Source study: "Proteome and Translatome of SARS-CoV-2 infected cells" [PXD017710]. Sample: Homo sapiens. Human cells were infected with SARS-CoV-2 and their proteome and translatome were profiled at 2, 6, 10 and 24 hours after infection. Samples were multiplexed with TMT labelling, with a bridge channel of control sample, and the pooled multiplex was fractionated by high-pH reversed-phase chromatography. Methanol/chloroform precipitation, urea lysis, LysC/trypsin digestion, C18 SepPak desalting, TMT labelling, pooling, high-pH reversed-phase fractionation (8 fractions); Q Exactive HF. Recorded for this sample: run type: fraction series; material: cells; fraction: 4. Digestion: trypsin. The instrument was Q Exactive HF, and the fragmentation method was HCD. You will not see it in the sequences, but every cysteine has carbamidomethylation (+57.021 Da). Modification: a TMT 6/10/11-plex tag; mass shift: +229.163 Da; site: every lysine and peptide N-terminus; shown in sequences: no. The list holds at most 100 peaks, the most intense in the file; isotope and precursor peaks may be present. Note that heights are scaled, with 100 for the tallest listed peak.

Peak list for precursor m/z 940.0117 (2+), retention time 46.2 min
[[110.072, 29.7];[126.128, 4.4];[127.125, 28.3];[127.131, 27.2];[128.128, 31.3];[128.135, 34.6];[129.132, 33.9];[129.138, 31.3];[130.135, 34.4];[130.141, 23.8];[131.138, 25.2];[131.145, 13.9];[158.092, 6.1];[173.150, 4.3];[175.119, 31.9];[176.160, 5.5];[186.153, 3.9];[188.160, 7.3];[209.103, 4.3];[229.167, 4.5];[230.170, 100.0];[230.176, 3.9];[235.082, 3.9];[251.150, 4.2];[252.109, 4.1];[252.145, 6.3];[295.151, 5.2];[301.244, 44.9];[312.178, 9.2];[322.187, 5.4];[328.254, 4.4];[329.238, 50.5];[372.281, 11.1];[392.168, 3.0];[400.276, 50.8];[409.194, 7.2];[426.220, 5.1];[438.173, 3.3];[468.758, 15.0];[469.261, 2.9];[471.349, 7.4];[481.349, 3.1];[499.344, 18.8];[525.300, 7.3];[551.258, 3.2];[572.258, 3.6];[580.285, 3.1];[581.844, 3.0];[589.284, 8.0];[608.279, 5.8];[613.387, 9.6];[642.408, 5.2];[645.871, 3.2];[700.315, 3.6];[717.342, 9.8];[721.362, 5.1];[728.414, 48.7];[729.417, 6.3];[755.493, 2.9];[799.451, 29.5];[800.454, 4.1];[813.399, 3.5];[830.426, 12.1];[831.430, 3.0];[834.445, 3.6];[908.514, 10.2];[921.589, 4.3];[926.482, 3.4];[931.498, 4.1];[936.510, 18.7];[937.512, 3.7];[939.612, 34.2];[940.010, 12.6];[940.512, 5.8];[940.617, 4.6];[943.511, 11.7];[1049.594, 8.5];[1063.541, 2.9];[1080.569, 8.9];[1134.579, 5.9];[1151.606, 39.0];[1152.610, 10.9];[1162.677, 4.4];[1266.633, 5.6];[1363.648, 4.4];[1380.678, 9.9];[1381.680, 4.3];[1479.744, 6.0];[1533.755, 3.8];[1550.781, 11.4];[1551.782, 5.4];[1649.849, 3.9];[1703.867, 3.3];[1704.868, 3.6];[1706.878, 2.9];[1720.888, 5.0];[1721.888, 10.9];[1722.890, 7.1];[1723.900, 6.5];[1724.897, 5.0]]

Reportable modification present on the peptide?
The answer is no.

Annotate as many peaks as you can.
| m/z | ion |
|---|---|
| 110.072 | imm(H) |
| 126.128 | tag reporter |
| 127.125 | tag reporter |
| 127.131 | tag reporter |
| 128.128 | tag reporter |
| 128.135 | tag reporter |
| 129.132 | tag reporter |
| 129.138 | tag reporter |
| 130.135 | tag reporter |
| 130.141 | tag reporter |
| 131.138 | tag reporter |
| 131.145 | tag reporter |
| 158.092 | y1-NH3 |
| 175.119 | y1 |
| 209.103 | int AH |
| 230.170 | cleaved tag |
| 251.150 | int HL |
| 252.109 | int NH |
| 295.151 | y2-NH3 |
| 301.244 | a1 |
| 312.178 | y2 |
| 322.187 | int AHL |
| 329.238 | b1 |
| 372.281 | a2 |
| 400.276 | b2 |
| 409.194 | y3-NH3 |
| 426.220 | y3 |
| 438.173 | int NDAH |
| 468.758 | b7++ |
| 469.261 | b7++ iso1 |
| 471.349 | a3 |
| 499.344 | b3 |
| 525.300 | b8++ |
| 572.258 | y4-NH3 |
| 581.844 | b9++ |
| 589.284 | y4 |
| 613.387 | b4 |
| 645.871 | b10++ |
| 700.315 | y5-NH3 |
| 717.342 | y5 |
| 728.414 | b5 |
| 729.417 | b5 iso1 |
| 799.451 | b6 |
| 800.454 | b6 iso1 |
| 813.399 | y6-NH3 |
| 830.426 | y6 |
| 831.430 | y6 iso1 |
| 908.514 | a7 |
| 926.482 | y7-NH3 |
| 931.498 | parent-NH3++ |
| 936.510 | b7 |
| 937.512 | b7 iso1 |
| 940.010 | parent++ |
| 940.512 | parent++ iso1 |
| 943.511 | y7 |
| 1049.594 | b8 |
| 1063.541 | y8-NH3 |
| 1080.569 | y8 |
| 1134.579 | y9-NH3 |
| 1151.606 | y9 |
| 1152.610 | y9 iso1 |
| 1162.677 | b9 |
| 1266.633 | y10 |
| 1363.648 | y11-NH3 |
| 1380.678 | y11 |
| 1381.680 | y11 iso1 |
| 1479.744 | y12 |
| 1533.755 | y13-NH3 |
| 1550.781 | y13 |
| 1551.782 | y13 iso1 |

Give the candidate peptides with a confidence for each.
VAVNDAHLLQYNHR (high, 99%)

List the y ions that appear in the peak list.
y1, y2, y3, y4, y5, y6, y7, y8, y9, y10, y11, y12 and y13.

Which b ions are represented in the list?
b1, b2, b3, b4, b5, b6, b7, b8, b9 and b10.

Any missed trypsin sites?
No, none.

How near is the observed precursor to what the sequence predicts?
+1.3 ppm, based on a calculated m/z of 940.0104.